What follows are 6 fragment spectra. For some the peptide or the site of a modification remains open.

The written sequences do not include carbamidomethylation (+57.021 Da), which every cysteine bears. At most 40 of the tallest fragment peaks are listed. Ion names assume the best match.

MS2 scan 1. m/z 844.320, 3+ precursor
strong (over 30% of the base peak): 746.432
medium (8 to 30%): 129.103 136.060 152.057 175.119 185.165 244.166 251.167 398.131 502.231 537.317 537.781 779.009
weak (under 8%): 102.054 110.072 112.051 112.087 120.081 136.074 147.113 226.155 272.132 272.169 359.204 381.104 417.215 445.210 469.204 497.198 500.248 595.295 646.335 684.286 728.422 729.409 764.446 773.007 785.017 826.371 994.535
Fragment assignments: 102.054 [immonium E], 112.087 [immonium R-NH3], 136.074 [immonium Y], 175.119 [y1], 251.167 [y4^2], 272.132 [b2], 359.204 [y6^2], 500.248 [b4], 537.781 [y9^2], 595.295 [y10^2], 826.371 [y14-H3PO4^2]
Interpretation: RDLDS(+79.97)DYDS(+79.97)DDVEETDIGRR, probability 0.70; RDLDS(+79.97)DY(+79.97)DSDDVEETDIGRR, probability 0.15
The site of the modification is ambiguous.
Taxon: Neurospora crassa | Neutral mass: 2529.938 Da

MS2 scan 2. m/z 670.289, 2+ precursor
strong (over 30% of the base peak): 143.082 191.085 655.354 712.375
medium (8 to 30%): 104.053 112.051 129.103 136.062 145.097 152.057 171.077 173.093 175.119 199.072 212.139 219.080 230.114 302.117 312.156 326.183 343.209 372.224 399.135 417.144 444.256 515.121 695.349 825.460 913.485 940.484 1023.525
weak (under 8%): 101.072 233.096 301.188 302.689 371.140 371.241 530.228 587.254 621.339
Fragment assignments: 104.053 [immonium M], 175.119 [y1], 191.085 [a2], 219.080 [b2], 302.117 [b3-H3PO4], 326.183 [y3-NH3], 343.209 [y3], 417.144 [b4-H3PO4], 444.256 [y4], 515.121 [b4], 530.228 [b5-H3PO4], 587.254 [b6-H3PO4], 655.354 [y6], 695.349 [y7-NH3], 712.375 [y7], 825.460 [y8], 940.484 [y9], 1023.525 [y10-H3PO4]
Interpretation: SMT(+79.97)DLGPNTPAR, probability 0.98
Modifications: phosphorylation on T3 | Calculated monoisotopic mass: 1338.5639 Da | Taxon: Neurospora crassa | Neutral mass: 1338.563 Da

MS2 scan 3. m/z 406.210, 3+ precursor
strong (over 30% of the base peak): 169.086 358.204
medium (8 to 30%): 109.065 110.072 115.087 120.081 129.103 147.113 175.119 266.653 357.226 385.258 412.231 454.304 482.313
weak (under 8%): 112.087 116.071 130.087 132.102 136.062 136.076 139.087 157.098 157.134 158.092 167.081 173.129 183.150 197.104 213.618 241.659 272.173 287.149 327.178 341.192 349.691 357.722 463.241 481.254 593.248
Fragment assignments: 112.087 [immonium R-NH3], 158.092 [y1-NH3], 175.119 [y1], 241.659 [y4^2], 327.178 [b3-H3PO4], 385.258 [y3], 482.313 [y4], 593.248 [b5]
Interpretation: TRS(+79.97)PAAAPPIR, probability 0.90; T(+79.97)RSPAAAPPIR, probability 0.10
The site of the modification is ambiguous.
Modifications: phosphorylation on S3 | Calculated monoisotopic mass: 1215.6125 Da | Taxon: Neurospora crassa | Neutral mass: 1215.608 Da

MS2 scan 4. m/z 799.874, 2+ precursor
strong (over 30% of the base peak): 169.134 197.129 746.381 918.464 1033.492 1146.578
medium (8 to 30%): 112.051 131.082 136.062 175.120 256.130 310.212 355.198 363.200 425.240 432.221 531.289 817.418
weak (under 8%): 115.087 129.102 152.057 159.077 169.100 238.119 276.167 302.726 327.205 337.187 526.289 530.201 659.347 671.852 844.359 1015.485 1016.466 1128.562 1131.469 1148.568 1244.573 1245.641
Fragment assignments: 131.082 [a2], 159.077 [b2], 169.134 [internal-PV-CO], 175.120 [y1], 197.129 [internal-PV], 238.119 [b3-H2O], 256.130 [b3], 276.167 [y2], 310.212 [internal-PVL], 327.205 [a4], 337.187 [b4-H2O], 355.198 [b4], 363.200 [y3], 425.240 [internal-PVLD], 432.221 [y4-H3PO4], 526.289 [internal-PVLDT], 530.201 [y4], 531.289 [y5-H3PO4], 659.347 [y6-H3PO4], 671.852 [y13-H3PO4^2], 746.381 [y7-H3PO4], 817.418 [y8-H3PO4], 844.359 [y7], 918.464 [y9-H3PO4], 1033.492 [y10-H3PO4], 1131.469 [y10], 1146.578 [y11-H3PO4], 1244.573 [y11], 1245.641 [y12-H3PO4]
Interpretation: SAPVLDTASQVS(+79.97)STR, probability 0.95
Modifications: phosphorylation on S12 | Calculated monoisotopic mass: 1597.7349 Da | Taxon: Neurospora crassa | Neutral mass: 1597.733 Da

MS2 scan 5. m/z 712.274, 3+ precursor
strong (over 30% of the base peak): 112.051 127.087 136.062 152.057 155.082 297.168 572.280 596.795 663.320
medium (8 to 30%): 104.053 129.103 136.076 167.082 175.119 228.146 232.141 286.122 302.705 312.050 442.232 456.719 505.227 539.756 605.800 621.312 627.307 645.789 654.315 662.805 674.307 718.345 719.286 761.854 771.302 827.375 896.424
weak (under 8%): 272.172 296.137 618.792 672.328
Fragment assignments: 104.053 [immonium M], 127.087 [a2], 155.082 [b2], 175.119 [y1], 286.122 [b3], 456.719 [y8-H3PO4^2]
Interpretation: GPMMSAQSAPS(+79.97)PNGS(+79.97)DRER, probability 0.35; GPMMS(+79.97)AQSAPSPNGS(+79.97)DRER, probability 0.10; GPMMSAQS(+79.97)APSPNGS(+79.97)DRER, probability 0.05
The site of the modification is ambiguous.
Neutral mass: 2133.800 Da

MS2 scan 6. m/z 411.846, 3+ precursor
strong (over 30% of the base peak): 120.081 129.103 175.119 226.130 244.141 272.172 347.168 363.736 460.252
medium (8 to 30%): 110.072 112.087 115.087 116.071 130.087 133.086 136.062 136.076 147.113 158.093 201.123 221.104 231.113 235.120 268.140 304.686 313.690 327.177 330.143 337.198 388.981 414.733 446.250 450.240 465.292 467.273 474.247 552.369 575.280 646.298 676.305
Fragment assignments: 112.087 [immonium R-NH3], 120.081 [immonium F], 158.093 [y1-NH3], 175.119 [y1], 226.130 [b2-H2O], 244.141 [b2], 327.177 [b3-H3PO4], 330.143 [y3-NH3], 347.168 [y3], 460.252 [y4], 474.247 [b4-H3PO4], 575.280 [y5], 676.305 [b6-H3PO4]
Interpretation: RST(+79.97)FSDIGDR, probability 0.65; RS(+79.97)TFSDIGDR, probability 0.25; RSTFS(+79.97)DIGDR, probability 0.10
The site of the modification is ambiguous.
Taxon: Neurospora crassa | Neutral mass: 1232.516 Da

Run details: Organism of origin: Neurospora crassa. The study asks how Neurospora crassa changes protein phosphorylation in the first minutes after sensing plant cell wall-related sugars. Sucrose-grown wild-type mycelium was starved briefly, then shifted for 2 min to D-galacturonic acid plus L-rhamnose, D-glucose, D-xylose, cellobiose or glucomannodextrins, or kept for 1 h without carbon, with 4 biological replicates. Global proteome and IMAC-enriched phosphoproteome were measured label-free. Mycelia lysed, reduced, alkylated, trypsin digested, C18 desalted; 200 µg peptides enriched for phosphopeptides by Fe3+-NTA IMAC; label-free LC-MS/MS on Q Exactive (HF) for global and phospho-proteome. Cleaved with trypsin.